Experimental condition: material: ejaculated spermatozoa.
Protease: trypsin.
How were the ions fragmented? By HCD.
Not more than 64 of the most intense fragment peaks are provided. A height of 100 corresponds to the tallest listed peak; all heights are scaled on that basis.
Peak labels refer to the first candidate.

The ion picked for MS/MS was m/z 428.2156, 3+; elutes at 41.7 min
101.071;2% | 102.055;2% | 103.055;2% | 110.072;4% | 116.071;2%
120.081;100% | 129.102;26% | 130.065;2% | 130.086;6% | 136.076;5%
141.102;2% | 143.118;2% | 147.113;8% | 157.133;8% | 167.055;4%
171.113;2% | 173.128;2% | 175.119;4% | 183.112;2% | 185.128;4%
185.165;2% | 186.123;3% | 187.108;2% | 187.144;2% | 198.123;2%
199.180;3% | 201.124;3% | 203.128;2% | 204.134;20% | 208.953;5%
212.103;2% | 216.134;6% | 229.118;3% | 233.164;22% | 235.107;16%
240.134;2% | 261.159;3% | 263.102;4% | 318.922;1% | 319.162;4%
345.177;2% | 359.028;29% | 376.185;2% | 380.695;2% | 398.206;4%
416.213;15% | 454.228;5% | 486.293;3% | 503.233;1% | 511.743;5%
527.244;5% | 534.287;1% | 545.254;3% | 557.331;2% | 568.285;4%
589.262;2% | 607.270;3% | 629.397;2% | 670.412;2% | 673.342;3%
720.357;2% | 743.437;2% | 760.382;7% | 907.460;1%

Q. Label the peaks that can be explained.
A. y1 at 147.113; y2 at 204.134; y3 at 319.162; y4 at 416.213; y5 at 545.254; y7 at 760.382; y7^2+ at 380.695; y8^2+ at 454.228; y9^2+ at 511.743; y10^2+ at 568.285; b2 at 261.159; b3 at 376.185; y1-H2O at 129.102; y1-NH3 at 130.086; y2-H2O at 186.123; y2-NH3 at 187.108; y4-H2O at 398.206; y5-H2O at 527.244; y9-NH3^2+ at 503.233; a2 at 233.164; int. SK-H2O at 198.123; int. LD-CO at 201.124; int. SK at 216.134; int. LD at 229.118; int. FS at 235.107; int. DF at 263.102; int. SKE at 345.177; E immonium at 102.055; F immonium at 120.081

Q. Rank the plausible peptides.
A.
#1 FLDFSKEPN[Deamidated]GK 99%

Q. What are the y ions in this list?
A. y1, y2, y3, y4, y5, y7, y8, y9 and y10.

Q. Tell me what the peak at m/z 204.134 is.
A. At m/z 204.134 the ion is y2, which denotes the last 2 residues (GK), charge 1+.

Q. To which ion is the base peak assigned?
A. The peak at m/z 120.081 is assigned to F immonium, which represents the immonium ion of phenylalanine.

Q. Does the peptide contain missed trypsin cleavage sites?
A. 1 (after K6).